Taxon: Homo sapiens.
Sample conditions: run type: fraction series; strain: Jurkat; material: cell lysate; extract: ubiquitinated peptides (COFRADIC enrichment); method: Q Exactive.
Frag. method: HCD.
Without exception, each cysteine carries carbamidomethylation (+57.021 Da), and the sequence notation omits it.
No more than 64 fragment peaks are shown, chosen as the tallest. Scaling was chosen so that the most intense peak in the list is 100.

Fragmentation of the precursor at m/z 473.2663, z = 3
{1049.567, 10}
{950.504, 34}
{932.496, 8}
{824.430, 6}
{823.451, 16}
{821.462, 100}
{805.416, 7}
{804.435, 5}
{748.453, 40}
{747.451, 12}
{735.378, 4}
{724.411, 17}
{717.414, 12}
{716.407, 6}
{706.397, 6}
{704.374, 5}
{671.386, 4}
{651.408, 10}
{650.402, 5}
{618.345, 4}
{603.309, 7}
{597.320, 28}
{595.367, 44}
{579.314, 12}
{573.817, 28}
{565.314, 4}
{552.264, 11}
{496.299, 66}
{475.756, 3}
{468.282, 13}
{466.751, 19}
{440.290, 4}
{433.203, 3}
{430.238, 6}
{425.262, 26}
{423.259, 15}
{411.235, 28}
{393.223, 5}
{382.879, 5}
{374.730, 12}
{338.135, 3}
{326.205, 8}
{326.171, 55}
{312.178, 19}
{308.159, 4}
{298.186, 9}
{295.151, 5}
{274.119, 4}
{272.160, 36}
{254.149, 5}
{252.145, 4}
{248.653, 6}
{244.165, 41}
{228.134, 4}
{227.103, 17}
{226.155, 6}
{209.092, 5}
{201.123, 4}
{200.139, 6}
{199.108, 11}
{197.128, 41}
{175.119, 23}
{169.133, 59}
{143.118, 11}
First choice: [+42.0106]-KTPVEPEVAIHR
Reliability: very strong, 98%
Calculated mass: 1416.7725 Da | Intensity explained: 79% | From protein: Small ribosomal subunit protein uS10 (RPS20, P60866) | Order not fixed by the main ion series: K1-T2
Explained peaks:
- 143.118: a1
- 169.133: int. PV-CO
- 175.119: y1
- 197.128: int. PV
- 199.108: int. TP
- 209.092: int. EP-H2O
- 227.103: int. EP
- 244.165: a2
- 248.653: y4 2+
- 254.149: b2-H2O
- 272.160: b2
- 295.151: y2-NH3
- 298.186: y5 2+
- 308.159: int. PVE-H2O
- 312.178: y2
- 326.171: int. PVE
- 382.879: y10 3+
- 411.235: y7 2+
- 425.262: y3
- 440.290: a4
- 466.751: y8-H2O 2+
- 468.282: b4
- 475.756: y8 2+
- 496.299: y4
- 552.264: int. PVEPE
- 573.817: y10 2+
- 579.314: b5-H2O
- 595.367: y5
- 597.320: b5
- 706.397: y6-H2O
- 724.411: y6
- 804.435: y7-NH3
- 805.416: b7-H2O
- 821.462: y7
- 932.496: y8-H2O
- 950.504: y8
- 1049.567: y9